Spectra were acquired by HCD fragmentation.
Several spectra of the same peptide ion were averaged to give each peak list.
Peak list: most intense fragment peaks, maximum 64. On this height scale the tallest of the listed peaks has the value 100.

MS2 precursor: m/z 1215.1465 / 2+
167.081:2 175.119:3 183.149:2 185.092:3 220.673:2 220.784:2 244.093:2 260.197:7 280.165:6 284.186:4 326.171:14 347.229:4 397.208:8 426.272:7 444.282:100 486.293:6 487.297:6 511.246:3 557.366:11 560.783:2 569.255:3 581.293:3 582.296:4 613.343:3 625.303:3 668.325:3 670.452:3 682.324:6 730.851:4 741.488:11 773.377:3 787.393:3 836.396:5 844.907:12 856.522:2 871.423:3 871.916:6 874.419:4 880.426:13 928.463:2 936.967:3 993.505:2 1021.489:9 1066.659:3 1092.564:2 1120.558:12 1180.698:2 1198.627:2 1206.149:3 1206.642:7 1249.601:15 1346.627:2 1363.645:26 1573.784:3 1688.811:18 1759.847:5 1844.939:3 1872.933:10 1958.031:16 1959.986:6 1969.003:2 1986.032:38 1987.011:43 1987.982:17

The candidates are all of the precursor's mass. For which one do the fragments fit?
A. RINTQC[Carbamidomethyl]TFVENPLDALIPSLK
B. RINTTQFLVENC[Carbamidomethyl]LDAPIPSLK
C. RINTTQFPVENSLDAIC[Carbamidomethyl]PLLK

RINTQC[Carbamidomethyl]TFVENPLDALIPSLK (A).

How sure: 99%
Peak annotations: 260.197 is y2 +LK; 347.229 is y3 +S; 444.282 is y4 +P; 557.366 is y5 +I; 670.452 is y6 +L; 741.488 is y7 +A; 856.522 is y8 +D; 1066.659 is y10 +PL; 1180.698 is y11 +N; 613.343 is b5; 773.377 is b6 +C[Carbamidomethyl]; 874.419 is b7 +T; 1021.489 is b8 +F; 1120.558 is b9 +V; 1249.601 is b10 +E; 625.303 is b10++; 1363.645 is b11 +N; 682.324 is b11++; 730.851 is b12++ +P; 1573.784 is b13 +L; 787.393 is b13++; 1688.811 is b14 +D; 844.907 is b14++; 1759.847 is b15 +A; 880.426 is b15++; 1872.933 is b16 +L; 936.967 is b16++; 1986.032 is b17 +I; 993.505 is b17++; 426.272 is y4-H2O; 1346.627 is b11-NH3; 836.396 is b14-NH3++; 871.423 is b15-H2O++; 871.916 is b15-NH3++; 928.463 is b16-NH3++; 1969.003 is b17-NH3; 1092.564 is a9; 1844.939 is a16; 1958.031 is a17; 1206.149 is precursor-H2O++; 1206.642 is precursor-NH3++; 167.081 is internal PS-H2O; 185.092 is internal PS; 244.093 is internal EN; 326.171 is internal PLD; 397.208 is internal PLDA; 1987.011 is b17 M+1; 1987.982 is b17 M+2